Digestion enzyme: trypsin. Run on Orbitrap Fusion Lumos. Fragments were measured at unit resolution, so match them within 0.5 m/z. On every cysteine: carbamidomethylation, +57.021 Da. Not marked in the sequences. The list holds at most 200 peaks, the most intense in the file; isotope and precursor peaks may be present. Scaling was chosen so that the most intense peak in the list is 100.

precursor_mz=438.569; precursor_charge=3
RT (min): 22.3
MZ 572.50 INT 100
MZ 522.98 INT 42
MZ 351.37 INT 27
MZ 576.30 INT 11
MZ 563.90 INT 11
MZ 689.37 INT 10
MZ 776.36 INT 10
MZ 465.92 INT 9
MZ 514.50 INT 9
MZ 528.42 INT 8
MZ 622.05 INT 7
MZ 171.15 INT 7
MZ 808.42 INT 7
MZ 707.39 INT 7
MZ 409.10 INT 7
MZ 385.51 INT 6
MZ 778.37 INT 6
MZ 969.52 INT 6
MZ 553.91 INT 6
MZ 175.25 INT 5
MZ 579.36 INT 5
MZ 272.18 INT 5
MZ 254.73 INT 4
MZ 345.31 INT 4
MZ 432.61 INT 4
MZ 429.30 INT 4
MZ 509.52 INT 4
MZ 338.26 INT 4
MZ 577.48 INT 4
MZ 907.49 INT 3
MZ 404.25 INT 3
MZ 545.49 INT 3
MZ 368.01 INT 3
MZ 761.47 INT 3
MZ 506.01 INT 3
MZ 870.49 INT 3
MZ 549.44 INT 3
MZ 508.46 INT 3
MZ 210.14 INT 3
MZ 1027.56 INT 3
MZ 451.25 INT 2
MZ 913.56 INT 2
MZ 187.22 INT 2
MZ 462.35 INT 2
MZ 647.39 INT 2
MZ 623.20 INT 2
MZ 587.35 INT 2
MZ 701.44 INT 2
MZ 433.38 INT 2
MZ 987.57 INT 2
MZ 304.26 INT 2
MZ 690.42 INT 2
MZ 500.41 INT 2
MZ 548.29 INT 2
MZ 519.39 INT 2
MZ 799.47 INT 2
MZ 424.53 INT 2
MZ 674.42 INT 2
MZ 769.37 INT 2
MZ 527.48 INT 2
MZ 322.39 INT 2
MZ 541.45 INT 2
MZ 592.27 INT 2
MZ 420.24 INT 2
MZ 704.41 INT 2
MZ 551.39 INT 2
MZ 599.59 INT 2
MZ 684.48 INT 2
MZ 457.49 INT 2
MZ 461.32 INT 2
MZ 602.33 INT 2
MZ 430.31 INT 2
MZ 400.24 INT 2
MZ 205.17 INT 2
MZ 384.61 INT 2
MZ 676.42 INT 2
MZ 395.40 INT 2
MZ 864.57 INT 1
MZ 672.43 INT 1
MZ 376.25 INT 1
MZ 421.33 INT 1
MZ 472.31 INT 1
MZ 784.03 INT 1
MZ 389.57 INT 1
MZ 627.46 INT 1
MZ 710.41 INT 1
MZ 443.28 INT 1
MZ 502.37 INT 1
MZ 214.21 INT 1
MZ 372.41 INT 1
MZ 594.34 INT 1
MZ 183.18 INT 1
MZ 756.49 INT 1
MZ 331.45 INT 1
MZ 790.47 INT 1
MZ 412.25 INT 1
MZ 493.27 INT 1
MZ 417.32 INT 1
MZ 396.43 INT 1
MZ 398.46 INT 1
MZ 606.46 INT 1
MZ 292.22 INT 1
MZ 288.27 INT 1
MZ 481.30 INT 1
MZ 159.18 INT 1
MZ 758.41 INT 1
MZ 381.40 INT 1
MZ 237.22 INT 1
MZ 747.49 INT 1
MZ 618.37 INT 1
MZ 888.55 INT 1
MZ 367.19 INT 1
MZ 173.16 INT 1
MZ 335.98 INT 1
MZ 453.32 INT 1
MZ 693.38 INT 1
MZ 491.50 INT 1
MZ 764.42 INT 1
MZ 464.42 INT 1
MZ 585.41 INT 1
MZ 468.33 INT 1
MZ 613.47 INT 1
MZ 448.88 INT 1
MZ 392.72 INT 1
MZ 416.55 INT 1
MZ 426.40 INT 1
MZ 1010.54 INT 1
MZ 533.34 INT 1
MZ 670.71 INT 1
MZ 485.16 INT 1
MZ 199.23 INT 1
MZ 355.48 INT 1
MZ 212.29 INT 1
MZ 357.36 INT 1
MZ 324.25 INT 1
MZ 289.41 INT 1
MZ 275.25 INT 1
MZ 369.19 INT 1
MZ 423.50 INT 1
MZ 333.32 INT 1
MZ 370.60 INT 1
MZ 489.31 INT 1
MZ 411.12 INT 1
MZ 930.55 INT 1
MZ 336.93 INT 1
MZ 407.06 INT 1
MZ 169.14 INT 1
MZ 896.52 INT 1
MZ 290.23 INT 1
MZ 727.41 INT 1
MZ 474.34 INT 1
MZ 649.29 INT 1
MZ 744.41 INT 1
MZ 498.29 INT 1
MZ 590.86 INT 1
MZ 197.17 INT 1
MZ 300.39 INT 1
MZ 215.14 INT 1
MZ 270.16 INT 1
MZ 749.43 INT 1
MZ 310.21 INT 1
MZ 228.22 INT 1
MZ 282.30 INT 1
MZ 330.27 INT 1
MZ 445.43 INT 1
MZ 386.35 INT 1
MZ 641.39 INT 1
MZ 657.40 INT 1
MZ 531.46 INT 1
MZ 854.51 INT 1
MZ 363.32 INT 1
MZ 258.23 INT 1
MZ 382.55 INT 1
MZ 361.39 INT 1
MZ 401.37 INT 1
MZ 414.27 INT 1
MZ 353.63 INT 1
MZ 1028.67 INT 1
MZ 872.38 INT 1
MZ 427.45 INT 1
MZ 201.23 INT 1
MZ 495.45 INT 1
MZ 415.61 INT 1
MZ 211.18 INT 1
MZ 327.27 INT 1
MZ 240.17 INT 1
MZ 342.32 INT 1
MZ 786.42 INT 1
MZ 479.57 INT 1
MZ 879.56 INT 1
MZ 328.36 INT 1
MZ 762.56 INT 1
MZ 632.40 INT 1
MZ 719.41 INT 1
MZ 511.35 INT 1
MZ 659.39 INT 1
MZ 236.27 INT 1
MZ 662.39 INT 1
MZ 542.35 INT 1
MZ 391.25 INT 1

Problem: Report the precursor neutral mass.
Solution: It is 1312.685 Da, since (m/z − 1.00728) × 3 gives that value.

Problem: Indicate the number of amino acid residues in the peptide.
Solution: 12 residues.

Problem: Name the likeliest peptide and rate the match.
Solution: AVVNNDGVVRDR
P(correct): 0.99

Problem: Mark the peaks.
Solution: b2 at 171.15 | y1 at 175.25 | y2-H2O at 272.18 | y6^2+ at 351.37 | y8^2+ at 465.92 | y9^2+ at 522.98 | y4-NH3 at 528.42 | y4 at 545.49 | y10^2+ at 572.50 | y11^2+ at 622.05 | y6 at 701.44

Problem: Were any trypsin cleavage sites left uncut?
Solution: 1 in total, after R10.